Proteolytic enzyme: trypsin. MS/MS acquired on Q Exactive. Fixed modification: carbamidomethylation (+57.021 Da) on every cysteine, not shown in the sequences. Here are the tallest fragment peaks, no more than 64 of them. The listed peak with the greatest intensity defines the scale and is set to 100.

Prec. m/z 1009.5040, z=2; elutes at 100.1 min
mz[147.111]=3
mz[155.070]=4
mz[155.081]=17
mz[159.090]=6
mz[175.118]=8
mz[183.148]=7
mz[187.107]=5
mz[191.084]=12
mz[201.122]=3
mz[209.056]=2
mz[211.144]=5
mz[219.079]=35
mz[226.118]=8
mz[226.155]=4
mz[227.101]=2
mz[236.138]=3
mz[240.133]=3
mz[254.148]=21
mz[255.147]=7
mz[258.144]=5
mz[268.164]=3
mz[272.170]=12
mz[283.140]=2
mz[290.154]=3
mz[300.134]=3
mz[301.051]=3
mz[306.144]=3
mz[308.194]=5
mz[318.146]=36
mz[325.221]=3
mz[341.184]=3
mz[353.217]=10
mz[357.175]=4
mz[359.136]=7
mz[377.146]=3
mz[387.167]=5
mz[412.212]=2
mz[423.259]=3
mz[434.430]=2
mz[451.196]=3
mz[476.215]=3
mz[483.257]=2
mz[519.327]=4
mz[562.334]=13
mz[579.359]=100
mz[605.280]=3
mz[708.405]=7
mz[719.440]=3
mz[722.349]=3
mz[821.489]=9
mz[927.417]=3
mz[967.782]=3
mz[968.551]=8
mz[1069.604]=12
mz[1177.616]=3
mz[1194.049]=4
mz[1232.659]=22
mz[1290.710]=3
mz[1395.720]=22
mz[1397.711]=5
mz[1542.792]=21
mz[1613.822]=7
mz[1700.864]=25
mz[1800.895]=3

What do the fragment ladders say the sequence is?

The precursor at m/z 1009.5040, charge 2+, has a neutral mass of 2016.993 Da.

y series, C-terminal end first, starting from the mass of water plus a proton (19.018):
y1 175.118: +156.100 = R
y2 272.170: +97.052 = P
y? 579.359: +307.189 = an unread stretch
y? 708.405: +129.046 = E
y? 821.489: +113.084 = L/I
y? 968.551: +147.062 = F
y? 1069.604: +101.053 = T
y? 1232.659: +163.055 = Y
y? 1395.720: +163.061 = Y
y? 1542.792: +147.072 = F
y? 1613.822: +71.030 = A
y? 1700.864: +87.042 = S
Step from the final y ion to the whole peptide (MH+): 317.14 = possibly M + W (order not shown)

Reading from the N-terminal end, the b series starts at a proton (1.007):
b2 219.079: +218.072 = possibly A + M(+15.99), or M + S (order not shown)
b3 318.146: +99.067 = V
b5 476.215: +158.069 = possibly A + S, or G + T (order not shown)

From these steps alone: <218.072>VSAFYYTFLE<307.189>PR. Each L may be isoleucine.

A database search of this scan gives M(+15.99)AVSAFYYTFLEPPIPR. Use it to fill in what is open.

The gap of 218.072 is M(+15.99)A, calculated 218.073.
The gap of 307.189 is PPI, calculated 307.190.
Peptide mass: 2017.002 Da (calculated).

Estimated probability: 99%
Peak assignments: 175.12 y1, 272.17 y2, 579.36 y5, 708.41 y6, 821.49 y7, 968.55 y8, 1069.60 y9, 1232.66 y10, 1395.72 y11, 1542.79 y12, 1613.82 y13, 1700.86 y14, 219.08 b2, 318.15 b3, 476.22 b5, 255.15 y2-NH3, 562.33 y5-NH3, 155.08 b2-CH4SO, 254.15 b3-CH4SO, 300.13 b3-H2O, 387.17 b4-H2O, 722.35 b7-CH4SO, 191.08 a2, 290.15 a3, 183.15 int(PI-CO), 187.11 int(VS), 211.14 int(PI), 227.10 int(EP), 240.13 int(AVS-H2O), 258.14 int(AVS), 306.14 int(SAF), 308.19 int(PPI)